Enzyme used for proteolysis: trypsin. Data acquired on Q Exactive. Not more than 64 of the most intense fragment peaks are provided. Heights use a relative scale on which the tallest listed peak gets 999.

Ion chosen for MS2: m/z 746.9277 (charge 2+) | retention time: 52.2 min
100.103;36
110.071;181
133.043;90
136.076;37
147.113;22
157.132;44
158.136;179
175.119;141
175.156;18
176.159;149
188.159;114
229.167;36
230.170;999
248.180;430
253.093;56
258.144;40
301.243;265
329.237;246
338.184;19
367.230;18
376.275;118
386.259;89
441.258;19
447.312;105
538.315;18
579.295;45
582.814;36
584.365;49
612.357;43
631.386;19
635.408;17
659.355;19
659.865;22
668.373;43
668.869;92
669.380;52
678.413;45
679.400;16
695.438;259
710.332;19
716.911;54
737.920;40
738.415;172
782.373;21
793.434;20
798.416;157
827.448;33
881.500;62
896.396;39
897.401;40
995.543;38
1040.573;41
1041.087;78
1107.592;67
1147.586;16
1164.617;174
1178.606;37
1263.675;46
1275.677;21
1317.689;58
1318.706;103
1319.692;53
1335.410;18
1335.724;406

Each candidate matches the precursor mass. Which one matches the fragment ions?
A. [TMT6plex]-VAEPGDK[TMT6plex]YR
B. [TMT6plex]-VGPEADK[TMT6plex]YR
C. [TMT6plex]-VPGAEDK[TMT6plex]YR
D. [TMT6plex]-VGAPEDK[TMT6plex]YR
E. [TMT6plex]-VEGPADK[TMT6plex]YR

The answer is B.

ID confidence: high
Annotated peaks: {"y1": 175.119, "y2": 338.184, "y3": 695.438, "y5": 881.500, "y5 2+": 441.258, "y7": 1107.592, "y8": 1164.617, "y8 2+": 582.814, "b1": 329.237, "b2": 386.259, "b4": 612.357, "b6": 798.416, "b8 2+": 659.865, "y3-NH3": 678.413, "y4-NH3": 793.434, "y8-NH3": 1147.586, "a1": 301.243, "parent-H2O 2+": 737.920, "parent-NH3 2+": 738.415, "Imm-Y": 136.076, "tag ion": 230.170}